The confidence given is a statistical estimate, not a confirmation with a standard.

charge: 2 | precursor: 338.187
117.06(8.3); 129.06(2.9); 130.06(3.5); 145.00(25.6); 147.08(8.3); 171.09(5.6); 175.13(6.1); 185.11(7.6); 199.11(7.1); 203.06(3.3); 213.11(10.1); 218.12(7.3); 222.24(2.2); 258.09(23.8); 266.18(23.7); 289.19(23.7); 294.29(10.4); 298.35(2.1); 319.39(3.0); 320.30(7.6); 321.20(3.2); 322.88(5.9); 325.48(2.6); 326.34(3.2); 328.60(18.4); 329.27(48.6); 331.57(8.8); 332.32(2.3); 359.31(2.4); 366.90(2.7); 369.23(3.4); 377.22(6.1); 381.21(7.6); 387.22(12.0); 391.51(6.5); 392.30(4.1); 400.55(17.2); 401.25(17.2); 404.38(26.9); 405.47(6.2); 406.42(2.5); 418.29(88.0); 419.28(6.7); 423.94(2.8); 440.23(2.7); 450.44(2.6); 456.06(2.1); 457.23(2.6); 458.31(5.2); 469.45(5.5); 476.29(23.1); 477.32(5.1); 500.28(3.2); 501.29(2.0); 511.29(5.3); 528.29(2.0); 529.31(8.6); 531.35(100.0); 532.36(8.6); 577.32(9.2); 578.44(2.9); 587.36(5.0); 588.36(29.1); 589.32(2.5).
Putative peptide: SGLEAAK - 99%
PTMs: none | Calculated monoisotopic mass: 674.3599 Da | Share of listed intensity explained: 63% | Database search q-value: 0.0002 | Source protein: ABC-type transport system, sugar-family extracellular solute-binding protein (CD630_25500, Q182N7) | Residues the ladder does not order: none
Peak assignments: y1 +K (147.08); y2 +A (218.12); y3 +A (289.19); y4 +E (418.29); y5 +L (531.35); y5²⁺ (266.18); y6 +G (588.36); b2 +SG (145.00); b3 +L (258.09); b4 +E (387.22); b5 +A (458.31); b6 +A (529.31); y4-NH3 (401.25); b4-H2O (369.23); b5-H2O (440.23); b6-H2O (511.29); a2 (117.06); precursor-H2O²⁺ (329.27); y4 13C (419.28); y5 13C (532.36); y6 13C (589.32)

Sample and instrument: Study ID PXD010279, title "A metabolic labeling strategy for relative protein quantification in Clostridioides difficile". The specimen is from Clostridioides difficile 630. The study establishes 15N metabolic labeling for relative protein quantification in Clostridioides difficile 630Δerm. Cytosolic proteomes of cells grown in complex medium (BHI) and two minimal media (CDMM, CDCM), harvested in late exponential and early stationary phase in biological triplicates, were spiked with a 15N-labelled heavy standard and compared with label-free quantification (NSAF, LFQ). The sample: strain: 630Δerm; material: cells; extract: cytosolic protein fraction; medium: brain heart infusion (BHI) complex medium; time: late exponential phase; internal standard: 15N-labelled cells grown on 15N-CDCM. The peptides result from digestion with trypsin. MS instrument: LTQ Orbitrap Velos | fragmentation: CID. Fragments were measured at unit resolution, so match them within 0.5 m/z.